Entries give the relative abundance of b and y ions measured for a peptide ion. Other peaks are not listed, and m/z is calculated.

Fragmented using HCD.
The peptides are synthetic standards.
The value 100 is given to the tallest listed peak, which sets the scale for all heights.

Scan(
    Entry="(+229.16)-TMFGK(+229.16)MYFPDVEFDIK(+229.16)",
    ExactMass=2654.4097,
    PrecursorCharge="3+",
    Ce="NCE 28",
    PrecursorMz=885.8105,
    mz_values=[331.218, 376.276, 462.258, 489.360, 577.827, 596.327, 604.387, 659.359, 669.861, 732.893, 838.933, 880.498, 888.467, 952.988, 979.566, 1026.522, 1084.036, 1097.587, 1140.578, 1191.646, 1338.714],
    intensity_values=[10, 13, 4, 40, 9, 9, 7, 37, 4, 100, 75, 32, 21, 19, 22, 7, 42, 7, 6, 32, 5],
    annotation=["b1", "y1", "b2", "y2", "b6++", "y8++", "y3", "b7++", "y9++", "b8++", "b10++", "y5", "b11++", "b12++", "y6", "b13++", "b14++", "y14++", "b15++", "y8", "y9"]
)

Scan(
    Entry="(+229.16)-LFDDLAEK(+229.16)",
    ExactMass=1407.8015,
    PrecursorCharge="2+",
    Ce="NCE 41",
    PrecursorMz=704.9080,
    mz_values=[343.254, 376.276, 490.323, 505.318, 576.355, 605.350, 689.440, 720.377, 804.466, 833.461, 904.498, 919.493, 1033.540, 1066.562],
    intensity_values=[57, 58, 16, 30, 31, 52, 42, 100, 27, 30, 23, 15, 16, 22],
    annotation=["b1", "y1", "b2", "y2", "y3", "b3", "y4", "b4", "y5", "b5", "b6", "y6", "b7", "y7"]
)

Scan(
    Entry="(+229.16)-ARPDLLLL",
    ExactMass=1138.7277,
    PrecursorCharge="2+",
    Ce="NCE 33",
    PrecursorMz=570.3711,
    mz_values=[132.102, 245.186, 335.198, 391.740, 448.282, 457.308, 504.824, 669.388, 782.472, 895.556, 1008.640],
    intensity_values=[6, 18, 79, 23, 63, 4, 100, 5, 6, 16, 4],
    annotation=["y1", "y2", "b4++", "b5++", "b6++", "b2", "b7++", "b4", "b5", "b6", "b7"]
)

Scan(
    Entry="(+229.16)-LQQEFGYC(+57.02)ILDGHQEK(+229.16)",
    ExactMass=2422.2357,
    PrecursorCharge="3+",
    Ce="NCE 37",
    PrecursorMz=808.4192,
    mz_values=[343.254, 376.276, 385.722, 414.232, 471.313, 471.746, 505.318, 528.288, 584.830, 599.371, 633.377, 664.845, 728.414, 770.436, 827.457, 875.482, 932.504, 942.484, 1055.568, 1095.567, 1168.652, 1255.598, 1328.683, 1368.682, 1481.766, 1548.768, 1596.793, 1653.814],
    intensity_values=[32, 84, 27, 10, 31, 10, 72, 7, 3, 28, 100, 5, 78, 21, 51, 41, 88, 42, 27, 53, 9, 38, 5, 10, 5, 4, 9, 5],
    annotation=["b1", "y1", "y4++", "y5++", "b2", "y6++", "y2", "y7++", "y8++", "b3", "y3", "y9++", "b4", "y4", "y5", "b5", "b6", "y6", "y7", "b7", "y8", "b8", "y9", "b9", "b10", "y11", "b11", "b12"]
)

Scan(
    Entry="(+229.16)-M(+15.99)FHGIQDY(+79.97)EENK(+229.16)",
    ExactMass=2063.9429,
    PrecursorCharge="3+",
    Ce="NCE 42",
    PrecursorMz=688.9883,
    mz_values=[331.170, 359.681, 376.276, 377.206, 416.223, 480.252, 490.319, 524.274, 537.766, 619.361, 661.333, 718.354, 748.404, 831.438, 991.434, 1106.460],
    intensity_values=[86, 100, 83, 31, 11, 9, 80, 31, 14, 59, 14, 29, 36, 6, 13, 11],
    annotation=["b3++", "b4++", "y1", "b1", "b5++", "b6++", "y2", "b2", "b7++", "y3", "b3", "b4", "y4", "b5", "y5", "y6"]
)

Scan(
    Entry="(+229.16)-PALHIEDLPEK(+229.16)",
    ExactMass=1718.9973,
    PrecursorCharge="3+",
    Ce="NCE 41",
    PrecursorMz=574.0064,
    mz_values=[301.689, 324.705, 376.276, 381.247, 398.260, 445.768, 503.282, 505.318, 511.344, 602.371, 648.403, 715.455, 761.487, 830.482, 890.530, 959.525, 1005.557, 1072.609],
    intensity_values=[8, 51, 29, 7, 32, 8, 22, 20, 100, 59, 33, 10, 2, 5, 1, 5, 6, 1],
    annotation=["y3++", "b4++", "y1", "b5++", "b2", "b6++", "b7++", "y2", "b3", "y3", "b4", "y4", "b5", "y5", "b6", "y6", "b7", "y7"]
)

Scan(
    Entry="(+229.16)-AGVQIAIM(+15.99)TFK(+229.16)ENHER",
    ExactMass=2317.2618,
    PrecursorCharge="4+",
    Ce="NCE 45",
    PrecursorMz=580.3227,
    mz_values=[120.081, 175.119, 301.207, 304.162, 358.229, 441.220, 457.297, 521.286, 555.263, 585.356, 594.820, 645.344, 673.361, 684.306, 698.440, 715.391, 718.861, 769.477, 775.403, 867.464, 1041.564, 1188.632, 1289.680],
    intensity_values=[14, 32, 11, 4, 44, 6, 74, 5, 9, 100, 12, 11, 2, 5, 16, 3, 1, 12, 1, 1, 2, 2, 1],
    annotation=["immonium F", "y1", "b1", "y2", "b2", "y3", "b3", "y6++", "y4", "b4", "y7++", "y8++", "y15+++", "y5", "b5", "b15+++", "y9++", "b6", "y10++", "y12++", "y6", "y7", "y8"]
)

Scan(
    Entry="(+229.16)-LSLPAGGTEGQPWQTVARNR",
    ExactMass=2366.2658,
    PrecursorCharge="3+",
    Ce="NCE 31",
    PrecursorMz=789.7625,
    mz_values=[175.119, 258.654, 289.162, 308.188, 343.254, 358.712, 430.286, 516.300, 543.370, 564.307, 628.336, 656.847, 711.460, 716.416, 721.368, 771.892, 800.403, 825.503, 828.914, 844.475, 864.432, 912.959, 926.551, 969.501, 1013.017, 1040.063, 1055.593, 1097.084, 1112.615, 1127.607, 1240.673, 1312.687],
    intensity_values=[17, 2, 6, 2, 31, 3, 24, 2, 56, 29, 2, 57, 11, 4, 2, 2, 3, 9, 7, 4, 5, 100, 9, 14, 56, 5, 23, 18, 14, 11, 33, 2],
    annotation=["y1", "y4++", "y2", "y5++", "b1", "y6++", "b2", "y4", "b3", "y9++", "y10++", "y11++", "b5", "y6", "y12++", "y13++", "y14++", "b7", "y15++", "y7", "y16++", "y17++", "b8", "y18++", "y19++", "b18++", "b9", "b19++", "b10", "y9", "b11", "y11"]
)

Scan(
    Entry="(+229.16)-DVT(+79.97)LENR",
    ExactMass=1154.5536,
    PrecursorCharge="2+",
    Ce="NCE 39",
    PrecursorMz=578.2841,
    mz_values=[175.119, 289.162, 345.197, 418.204, 444.266, 531.289],
    intensity_values=[51, 100, 48, 7, 19, 19],
    annotation=["y1", "y2", "b1", "y3", "b2", "y4"]
)

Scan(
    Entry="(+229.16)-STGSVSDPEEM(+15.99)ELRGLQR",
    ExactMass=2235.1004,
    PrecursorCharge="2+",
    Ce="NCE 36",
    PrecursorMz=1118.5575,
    mz_values=[175.119, 317.202, 418.250, 473.283, 475.271, 562.303, 629.384, 661.372, 687.346, 742.468, 748.404, 863.431, 1089.526, 1218.569, 1373.684],
    intensity_values=[7, 5, 3, 5, 3, 6, 1, 7, 9, 4, 4, 100, 4, 4, 6],
    annotation=["y1", "b1", "b2", "y4", "b3", "b4", "y5", "b5", "y11++", "y6", "b6", "b7", "b9", "b10", "y11"]
)

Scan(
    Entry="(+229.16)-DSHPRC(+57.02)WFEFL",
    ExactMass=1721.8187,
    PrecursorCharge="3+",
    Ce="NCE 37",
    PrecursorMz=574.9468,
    mz_values=[132.102, 279.170, 285.148, 345.197, 411.725, 432.229, 491.740, 569.288, 584.780, 658.314, 722.835, 796.369, 1154.545],
    intensity_values=[18, 20, 4, 16, 7, 8, 9, 12, 30, 39, 100, 7, 1],
    annotation=["y1", "y2", "b3++", "b1", "b5++", "b2", "b6++", "b3", "b7++", "b8++", "b9++", "b10++", "y8"]
)

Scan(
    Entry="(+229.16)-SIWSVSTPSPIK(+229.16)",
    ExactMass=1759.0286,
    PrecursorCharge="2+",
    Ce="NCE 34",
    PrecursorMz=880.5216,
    mz_values=[317.202, 376.276, 430.286, 489.360, 586.413, 616.366, 673.445, 703.398, 770.497, 802.466, 889.498, 958.577, 990.546, 1057.646, 1144.677, 1174.631, 1330.757, 1384.767, 1443.841],
    intensity_values=[53, 93, 69, 3, 68, 41, 9, 45, 100, 33, 27, 33, 21, 10, 14, 7, 11, 3, 2],
    annotation=["b1", "y1", "b2", "y2", "y3", "b3", "y4", "b4", "y5", "b5", "b6", "y7", "b7", "y8", "y9", "b9", "y10", "b11", "y11"]
)

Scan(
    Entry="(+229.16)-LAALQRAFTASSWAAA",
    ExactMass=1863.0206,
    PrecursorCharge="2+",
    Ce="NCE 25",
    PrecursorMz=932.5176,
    mz_values=[343.254, 414.291, 418.208, 485.328, 550.843, 592.273, 598.413, 601.366, 636.885, 680.401, 723.917, 726.471, 764.357, 816.957, 852.475, 887.994, 953.609, 1100.678, 1138.564, 1201.725, 1266.623, 1272.763, 1359.795, 1379.707, 1521.781],
    intensity_values=[8, 6, 3, 4, 2, 2, 4, 2, 5, 6, 14, 3, 2, 38, 100, 96, 1, 4, 2, 2, 3, 4, 2, 2, 5],
    annotation=["b1", "b2", "y4", "b3", "b8++", "y6", "b4", "b9++", "b10++", "b11++", "b12++", "b5", "y8", "b13++", "b14++", "b15++", "b7", "b8", "y11", "b9", "y12", "b10", "b11", "y13", "y15"]
)

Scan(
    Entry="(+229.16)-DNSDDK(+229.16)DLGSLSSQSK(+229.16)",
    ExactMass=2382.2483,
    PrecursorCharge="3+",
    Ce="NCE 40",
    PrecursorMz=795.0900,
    mz_values=[345.197, 376.276, 459.240, 463.308, 546.272, 567.296, 591.366, 624.809, 661.299, 678.398, 681.351, 709.862, 753.378, 765.430, 776.326, 804.472, 809.920, 853.436, 861.986, 878.514, 963.015, 965.547, 1020.036, 1022.568, 1135.652, 1248.611, 1250.679],
    intensity_values=[46, 68, 11, 42, 7, 7, 19, 100, 45, 31, 15, 15, 28, 51, 69, 28, 9, 12, 9, 16, 7, 16, 11, 32, 34, 11, 12],
    annotation=["b1", "y1", "b2", "y2", "b3", "b6++", "y3", "b7++", "b4", "y4", "b8++", "b9++", "b10++", "y5", "b5", "y11++", "b11++", "b12++", "y12++", "y6", "y14++", "y7", "y15++", "y8", "y9", "b7", "y10"]
)